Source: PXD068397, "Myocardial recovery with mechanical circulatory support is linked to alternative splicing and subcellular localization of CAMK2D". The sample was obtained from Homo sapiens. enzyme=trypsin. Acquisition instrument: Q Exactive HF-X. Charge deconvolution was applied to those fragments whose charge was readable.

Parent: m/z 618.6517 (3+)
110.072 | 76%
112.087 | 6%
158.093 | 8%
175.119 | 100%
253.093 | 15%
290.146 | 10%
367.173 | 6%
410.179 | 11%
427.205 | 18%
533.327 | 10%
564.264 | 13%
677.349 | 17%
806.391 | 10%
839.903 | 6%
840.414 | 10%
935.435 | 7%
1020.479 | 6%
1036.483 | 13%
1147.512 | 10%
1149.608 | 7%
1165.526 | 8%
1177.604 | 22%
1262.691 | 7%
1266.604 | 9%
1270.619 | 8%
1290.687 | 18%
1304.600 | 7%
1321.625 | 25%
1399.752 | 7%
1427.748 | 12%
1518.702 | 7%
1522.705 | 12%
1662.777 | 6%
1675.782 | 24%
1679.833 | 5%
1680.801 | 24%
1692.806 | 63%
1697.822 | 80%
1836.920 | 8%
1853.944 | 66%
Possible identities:
1. (+304.21)-LDRETEELHHDR - very strong, 99%
Molecular formula: C71[13C]7H125N23[15N]2O27
Precursor mass error: -1.1 ppm
Matched intensity: 67%
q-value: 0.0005
Measured neutral mass: 1852.933 Da
Stretches of unproven order: L1-D2
Matched peaks: 175.119 = y1 +R, 290.146 = y2 +D, 427.205 = y3 +H, 564.264 = y4 +H, 677.349 = y5 +L, 806.391 = y6 +E, 935.435 = y7 +E, 1036.483 = y8 +T, 1165.526 = y9 +E, 1321.625 = y10 +R, 533.327 = b2 +(+304.21)-LD, 1177.604 = b7, 1290.687 = b8 +L, 1427.748 = b9 +H, 1679.833 = b11 +HD, 840.414 = b11^2, 158.093 = y1-NH3, 410.179 = y3-NH3, 1147.512 = y9-H2O, 1304.600 = y10-NH3, 1149.608 = a7, 1262.691 = a8, 1399.752 = a9, 1853.944 = precursor, 253.093 = int HD, 110.072 = immonium H, 112.087 = immonium R-NH3